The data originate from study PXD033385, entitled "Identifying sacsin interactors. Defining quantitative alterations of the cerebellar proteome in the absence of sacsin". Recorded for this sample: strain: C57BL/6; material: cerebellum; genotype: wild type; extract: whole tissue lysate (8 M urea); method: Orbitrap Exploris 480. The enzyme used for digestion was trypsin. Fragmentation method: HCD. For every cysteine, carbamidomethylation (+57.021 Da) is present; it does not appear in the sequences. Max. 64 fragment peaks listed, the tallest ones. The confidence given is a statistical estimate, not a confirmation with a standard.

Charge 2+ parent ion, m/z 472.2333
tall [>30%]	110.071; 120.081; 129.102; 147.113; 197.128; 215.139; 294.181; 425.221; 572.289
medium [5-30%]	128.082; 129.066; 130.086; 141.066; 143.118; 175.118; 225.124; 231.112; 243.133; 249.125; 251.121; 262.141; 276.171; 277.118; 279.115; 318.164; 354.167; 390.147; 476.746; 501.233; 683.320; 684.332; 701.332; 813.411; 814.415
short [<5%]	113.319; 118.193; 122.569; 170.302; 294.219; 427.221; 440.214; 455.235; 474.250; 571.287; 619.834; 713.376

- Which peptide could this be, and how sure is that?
    ELEFMFK (firm, 99%)

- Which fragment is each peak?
  120.081: imm. F | 129.102: y1-H2O+ | 130.086: y1-NH3+ | 147.113: y1+ | 215.139: a2+ | 225.124: b2-H2O+ | 243.133: b2+ | 249.125: int EF-CO | 251.121: int FM-CO | 276.171: y2-H2O+ | 277.118: int EF | 279.115: int FM | 294.181: y2+ | 354.167: b3-H2O+ | 425.221: y3+ | 501.233: b4-H2O+ | 572.289: y4+ | 683.320: y5-H2O+ | 701.332: y5+ | 814.415: y6+

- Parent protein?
  C-type lectin domain family 2 member L (CLEC2L, P0C7M8, Homo sapiens), residues 143 to 149 (other genes whose proteins hold it: 1).

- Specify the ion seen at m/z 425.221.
  The m/z 425.221 peak is y3+, meaning the last 3 residues (MFK), charge 1+.